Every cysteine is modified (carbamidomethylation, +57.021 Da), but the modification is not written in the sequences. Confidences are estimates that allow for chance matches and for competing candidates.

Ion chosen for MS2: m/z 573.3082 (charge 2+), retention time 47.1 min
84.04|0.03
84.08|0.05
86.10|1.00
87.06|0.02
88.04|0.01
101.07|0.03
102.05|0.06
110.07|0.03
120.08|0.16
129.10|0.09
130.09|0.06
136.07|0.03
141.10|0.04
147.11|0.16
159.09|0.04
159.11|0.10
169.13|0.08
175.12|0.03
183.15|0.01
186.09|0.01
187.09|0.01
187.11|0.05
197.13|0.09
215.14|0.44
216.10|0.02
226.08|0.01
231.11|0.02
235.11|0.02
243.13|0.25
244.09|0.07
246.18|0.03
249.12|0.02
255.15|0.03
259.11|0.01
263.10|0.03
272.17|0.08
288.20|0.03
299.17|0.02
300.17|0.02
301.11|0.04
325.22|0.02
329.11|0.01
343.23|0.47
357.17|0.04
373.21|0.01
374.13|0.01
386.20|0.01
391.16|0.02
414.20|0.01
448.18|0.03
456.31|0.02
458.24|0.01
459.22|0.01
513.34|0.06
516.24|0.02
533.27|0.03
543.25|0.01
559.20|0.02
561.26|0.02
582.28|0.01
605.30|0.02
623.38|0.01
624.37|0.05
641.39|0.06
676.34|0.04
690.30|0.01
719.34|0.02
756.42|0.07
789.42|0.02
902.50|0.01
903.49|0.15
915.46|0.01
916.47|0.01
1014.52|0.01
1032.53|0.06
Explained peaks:
- 84.04: imm(E-18)
- 84.08: imm(K-17)
- 86.10: imm(L/I)
- 88.04: imm(D)
- 101.07: imm(Q)
- 102.05: imm(E)
- 120.08: imm(F)
- 129.10: y1-18
- 130.09: y1-17
- 147.11: y1
- 169.13: int(PV-28)
- 186.09: int(QG)
- 197.13: int(PV)
- 215.14: a2
- 216.10: int(DQ-28)
- 235.11: int(FD-28)
- 243.13: b2
- 244.09: int(DQ)
- 246.18: y2
- 263.10: int(FD)
- 299.17: int(QGL)
- 301.11: int(DQG)
- 325.22: y3-18
- 343.23: y3
- 391.16: int(FDQ)
- 414.20: int(DQGL)
- 448.18: int(FDQG)
- 456.31: y4
- 513.34: y5
- 624.37: y6-17
- 641.39: y6
- 690.30: b6
- 756.42: y7
- 903.49: y8
- 1014.52: y9-18
- 1032.53: y9
ID: IEFDQGLPVK
Confidence: 0.90
PTMs: none
Elemental formula: C53H84N12O16
Monoisotopic mass: 1144.6128 Da
Error: -9.6 ppm
Share of listed intensity explained: 80%
Protein match: Argininosuccinate synthase (PTTT1_LOCUS7083, A0A8J9SPG7)
Protein positions: 227-236

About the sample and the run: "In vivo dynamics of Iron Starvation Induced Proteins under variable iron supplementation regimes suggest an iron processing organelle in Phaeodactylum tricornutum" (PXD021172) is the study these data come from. Sample source (organism): Phaeodactylum tricornutum. The protein sample was treated with trypsin for digestion. Analysis was carried out on Q Exactive Plus.